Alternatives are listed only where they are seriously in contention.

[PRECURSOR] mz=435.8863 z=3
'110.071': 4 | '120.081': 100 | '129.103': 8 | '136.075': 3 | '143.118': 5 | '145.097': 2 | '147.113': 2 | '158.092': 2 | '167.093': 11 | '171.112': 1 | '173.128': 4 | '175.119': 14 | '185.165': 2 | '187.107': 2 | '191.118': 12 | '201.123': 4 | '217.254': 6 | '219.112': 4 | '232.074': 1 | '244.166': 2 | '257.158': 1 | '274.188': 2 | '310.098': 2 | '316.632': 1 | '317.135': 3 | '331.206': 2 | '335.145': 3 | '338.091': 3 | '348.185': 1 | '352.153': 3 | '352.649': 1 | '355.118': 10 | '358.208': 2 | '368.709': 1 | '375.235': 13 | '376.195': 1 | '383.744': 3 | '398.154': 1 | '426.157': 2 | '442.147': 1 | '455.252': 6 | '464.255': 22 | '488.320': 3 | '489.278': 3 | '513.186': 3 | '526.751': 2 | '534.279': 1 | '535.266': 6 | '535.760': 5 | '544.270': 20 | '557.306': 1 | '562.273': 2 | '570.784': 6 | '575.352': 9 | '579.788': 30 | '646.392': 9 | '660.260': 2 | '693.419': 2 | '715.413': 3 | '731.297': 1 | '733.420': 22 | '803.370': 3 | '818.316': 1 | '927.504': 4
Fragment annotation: 110.071: immonium H; 120.081: immonium F; 158.092: y1-17; 173.128: internal SL-28; 175.119: y1; 191.118: a2; 201.123: internal SL; 219.112: b2; 232.074: internal AC(+57.02); 257.158: y2-17; 274.188: y2; 355.118: internal C(+57.02)H(+57.02); 358.208: y3-17; 375.235: y3; 426.157: internal AC(+57.02)H(+57.02); 455.252: y8-18^2; 464.255: y8^2; 488.320: y4; 513.186: internal AC(+57.02)H(+57.02)S; 535.266: y9-18^2; 535.760: y9-17^2; 544.270: y9^2; 570.784: y10-18^2; 575.352: y5; 579.788: y10^2; 646.392: y6; 660.260: b5; 715.413: y7-18; 731.297: b6; 733.420: y7; 927.504: y8
Putative IDs: {"FAC(+57.02)H(+57.02)SASLTVR": 0.90}
Mods: carbamidomethylation on C3 and carbamidomethylation on H4
Calculated monoisotopic mass: 1304.6296 Da
Error: +5.7 ppm
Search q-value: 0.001
Protein's organism: Homo sapiens
Neutral mass: 1304.637 Da

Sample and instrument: The analysed material came from Homo sapiens. Enzyme: trypsin. Fragmentation was carried out by HCD, with Q Exactive as the instrument.